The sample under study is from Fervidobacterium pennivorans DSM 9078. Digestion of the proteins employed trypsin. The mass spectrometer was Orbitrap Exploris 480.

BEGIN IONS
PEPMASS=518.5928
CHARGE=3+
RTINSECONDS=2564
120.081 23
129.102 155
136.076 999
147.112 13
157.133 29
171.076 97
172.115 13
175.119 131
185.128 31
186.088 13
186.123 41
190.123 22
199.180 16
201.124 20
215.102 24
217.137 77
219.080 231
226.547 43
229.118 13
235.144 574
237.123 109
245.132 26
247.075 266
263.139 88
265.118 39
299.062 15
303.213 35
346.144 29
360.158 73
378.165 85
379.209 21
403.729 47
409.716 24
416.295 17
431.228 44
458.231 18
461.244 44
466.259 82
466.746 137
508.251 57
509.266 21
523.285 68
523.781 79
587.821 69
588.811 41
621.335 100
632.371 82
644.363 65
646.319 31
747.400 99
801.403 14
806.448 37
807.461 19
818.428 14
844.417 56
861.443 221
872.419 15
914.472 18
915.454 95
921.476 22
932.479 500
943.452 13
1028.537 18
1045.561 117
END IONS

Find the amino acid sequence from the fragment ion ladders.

Taking the precursor at m/z 518.5928 with its charge of 3+, we get a neutral mass of 1552.757 Da.

Series: y; read from: C-terminus; start: water plus a proton (19.018):
y1 175.119: +156.101 = R
y2 303.213: +128.094 = K
y3 416.295: +113.082 = L/I
y5 632.371: +216.076 = a gap, perhaps D + T, or E + S
y6 747.400: +115.029 = D
y7 861.443: +114.043 = N
y8 932.479: +71.036 = A
y9 1045.561: +113.082 = L/I
The gap from the last y ion to the whole peptide (MH+) is 508.20, which corresponds to a gap, left open

b-ion series, N-terminus onward, starting at 1.007 (a proton):
b2 263.139: +262.132 = a gap, perhaps V + Y
b3 378.165: +115.026 = D

Between the cleavages of b 378.165 and y 1045.561, by the precursor mass: 131.05 = M

From these steps alone: <gap 262.132>DMLAND<gap 216.076>LKR. L = Leu or Ile.

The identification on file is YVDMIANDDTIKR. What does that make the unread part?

Gap 262.132 -> YV (262.132)
Gap 216.076 -> DT (216.075)
Whole peptide: calculated 1552.756 Da, measured 1552.757.

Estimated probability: 99%
Marked peaks: 175.119 [y1] | 303.213 [y2] | 416.295 [y3] | 632.371 [y5] | 747.400 [y6] | 861.443 [y7] | 431.228 [y7++] | 932.479 [y8] | 466.746 [y8++] | 1045.561 [y9] | 523.285 [y9++] | 588.811 [y10++] | 646.319 [y11++] | 263.139 [b2] | 378.165 [b3] | 844.417 [y7-NH3] | 914.472 [y8-H2O] | 915.454 [y8-NH3] | 458.231 [y8-NH3++] | 1028.537 [y9-NH3] | 245.132 [b2-H2O] | 360.158 [b3-H2O] | 235.144 [a2] | 157.133 [IA-CO internal] | 185.128 [IA internal] | 186.088 [AN internal] | 215.102 [VD internal] | 219.080 [DM-CO internal] | 247.075 [DM internal] | 346.144 [VDM internal] | 136.076 [immonium Y]